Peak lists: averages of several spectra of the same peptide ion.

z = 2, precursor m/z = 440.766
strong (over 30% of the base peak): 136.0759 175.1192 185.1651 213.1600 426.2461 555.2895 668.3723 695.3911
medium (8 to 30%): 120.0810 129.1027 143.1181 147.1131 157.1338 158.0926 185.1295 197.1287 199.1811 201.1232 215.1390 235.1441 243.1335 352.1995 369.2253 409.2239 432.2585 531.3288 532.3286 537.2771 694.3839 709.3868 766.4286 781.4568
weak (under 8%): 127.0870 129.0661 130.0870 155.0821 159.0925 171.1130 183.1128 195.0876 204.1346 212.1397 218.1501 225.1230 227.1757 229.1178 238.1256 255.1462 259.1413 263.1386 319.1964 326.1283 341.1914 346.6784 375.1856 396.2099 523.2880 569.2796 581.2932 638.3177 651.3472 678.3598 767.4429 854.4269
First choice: VLIEGPPR (confidence 0.99)
Elemental formula: C40H69N11O11
Calculated monoisotopic mass: 879.5178 Da
Residues whose order the peaks leave open: none
Fragment annotation: 127.0870: GP-CO internal, 155.0821: GP internal, 158.0926: y1-NH3, 175.1192: y1, 185.1651: a2, 199.1811: LI-CO internal, 213.1600: b2, 215.1390: IE-CO internal, 225.1230: IE-H2O internal, 227.1757: LI internal, 243.1335: IE internal, 255.1462: y2-NH3, 352.1995: y3-NH3, 369.2253: y3, 409.2239: y4-NH3, 426.2461: y4, 537.2771: y5-H2O, 555.2895: y5, 651.3472: y6-NH3, 668.3723: y6, 781.4568: y7

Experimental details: Sample from Escherichia coli. Fragmentation was done with HCD.